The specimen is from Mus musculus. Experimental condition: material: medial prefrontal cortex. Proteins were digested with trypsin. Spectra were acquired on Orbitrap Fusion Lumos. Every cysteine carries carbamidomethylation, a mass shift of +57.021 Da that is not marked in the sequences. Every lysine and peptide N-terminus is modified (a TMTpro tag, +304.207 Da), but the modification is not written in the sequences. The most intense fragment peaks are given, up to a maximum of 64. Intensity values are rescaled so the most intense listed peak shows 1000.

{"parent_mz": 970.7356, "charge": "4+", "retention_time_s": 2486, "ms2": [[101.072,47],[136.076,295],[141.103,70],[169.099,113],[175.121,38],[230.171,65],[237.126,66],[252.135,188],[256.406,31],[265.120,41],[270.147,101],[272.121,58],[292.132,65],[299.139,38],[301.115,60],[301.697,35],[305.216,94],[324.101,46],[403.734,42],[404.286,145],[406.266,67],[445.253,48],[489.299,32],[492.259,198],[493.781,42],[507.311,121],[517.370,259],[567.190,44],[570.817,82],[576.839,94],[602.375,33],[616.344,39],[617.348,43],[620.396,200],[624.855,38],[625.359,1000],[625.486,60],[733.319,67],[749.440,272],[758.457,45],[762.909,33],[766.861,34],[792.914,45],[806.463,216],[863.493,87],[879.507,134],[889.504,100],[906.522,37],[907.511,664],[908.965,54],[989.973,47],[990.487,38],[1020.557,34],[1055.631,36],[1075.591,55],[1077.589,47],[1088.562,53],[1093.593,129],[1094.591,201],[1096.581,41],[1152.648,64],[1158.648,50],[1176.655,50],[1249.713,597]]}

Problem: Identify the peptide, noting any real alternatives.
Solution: TTLEGTPATYQGDVYYCAGYDPPMKPYGR 99%

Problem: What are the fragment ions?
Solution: imm(Q) = 101.072, imm(Y) = 136.076, internal-PA-CO = 141.103, internal-PA = 169.099, y1 = 175.121, internal-TY-CO = 237.126, internal-TPA-H2O = 252.135, internal-TY = 265.120, internal-TPA = 270.147, internal-YQ = 292.132, internal-QGD = 301.115, tag ion = 305.216, internal-YC = 324.101, b1 = 406.266, b2-H2O = 489.299, y4 = 492.259, b2 = 507.311, y7²⁺ = 576.839, b3-H2O = 602.375, b3 = 620.396, y8²⁺ = 625.359, b4 = 749.440, internal-PPMK = 758.457, y11²⁺ = 792.914, b5 = 806.463, b6-H2O = 889.504, b6 = 907.511, y14²⁺ = 989.973, b8 = 1075.591, y7 = 1152.648, b9-H2O = 1158.648, b9 = 1176.655, y8 = 1249.713

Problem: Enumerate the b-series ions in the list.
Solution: b1, b2, b3, b4, b5, b6, b8 and b9.